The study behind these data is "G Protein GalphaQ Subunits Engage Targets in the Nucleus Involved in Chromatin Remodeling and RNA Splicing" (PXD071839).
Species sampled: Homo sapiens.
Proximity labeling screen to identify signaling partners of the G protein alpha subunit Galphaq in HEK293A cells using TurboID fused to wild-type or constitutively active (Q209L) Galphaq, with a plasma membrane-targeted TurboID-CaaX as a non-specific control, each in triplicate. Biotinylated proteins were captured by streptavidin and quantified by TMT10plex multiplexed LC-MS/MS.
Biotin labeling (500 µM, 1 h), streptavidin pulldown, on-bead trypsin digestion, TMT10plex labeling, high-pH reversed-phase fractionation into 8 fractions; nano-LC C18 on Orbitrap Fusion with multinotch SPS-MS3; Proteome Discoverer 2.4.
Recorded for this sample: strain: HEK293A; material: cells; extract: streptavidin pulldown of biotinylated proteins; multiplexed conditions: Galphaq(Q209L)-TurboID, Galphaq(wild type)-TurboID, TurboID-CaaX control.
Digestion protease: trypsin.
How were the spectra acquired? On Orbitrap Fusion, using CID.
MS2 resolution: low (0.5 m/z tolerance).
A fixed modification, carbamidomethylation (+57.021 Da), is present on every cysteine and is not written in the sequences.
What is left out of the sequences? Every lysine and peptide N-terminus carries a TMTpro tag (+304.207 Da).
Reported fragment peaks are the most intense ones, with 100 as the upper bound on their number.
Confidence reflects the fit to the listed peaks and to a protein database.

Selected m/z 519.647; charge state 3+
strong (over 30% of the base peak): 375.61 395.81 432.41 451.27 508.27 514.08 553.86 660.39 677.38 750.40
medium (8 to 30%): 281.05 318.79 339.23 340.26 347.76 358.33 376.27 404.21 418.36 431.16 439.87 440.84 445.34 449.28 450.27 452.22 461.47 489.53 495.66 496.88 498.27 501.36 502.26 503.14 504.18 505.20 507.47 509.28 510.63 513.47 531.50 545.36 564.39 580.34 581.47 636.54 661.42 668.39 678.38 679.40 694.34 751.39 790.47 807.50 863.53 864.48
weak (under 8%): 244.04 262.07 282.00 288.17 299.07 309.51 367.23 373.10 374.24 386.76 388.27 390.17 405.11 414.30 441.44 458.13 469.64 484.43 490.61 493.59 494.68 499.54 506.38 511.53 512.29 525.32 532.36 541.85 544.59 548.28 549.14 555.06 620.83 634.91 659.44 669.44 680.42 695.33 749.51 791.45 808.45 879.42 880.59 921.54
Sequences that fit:
#1 NLFAINEK - 0.99
Mods: only the fixed ones
Formula: C59[13C]14H119N13[15N]4O19
Theoretical neutral mass: 1555.9219 Da
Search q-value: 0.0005
Protein match: Protocadherin Fat 4 (FAT4, Q6V0I7)
Species: Homo sapiens
Matched peaks: y1 = 451.27, y2 = 580.34, y3 = 694.34, y4 = 807.50, y4^2 = 404.21, y5^2 = 439.87, y6^2 = 513.47, b4 = 750.40, b4^2 = 375.61, b5 = 863.53, b5^2 = 432.41, b6^2 = 489.53, b7^2 = 553.86, y1 iso1 = 452.22, y2 iso1 = 581.47, y3 iso1 = 695.33, b4 iso1 = 751.39, y4 iso1 = 808.45, b5 iso1 = 864.48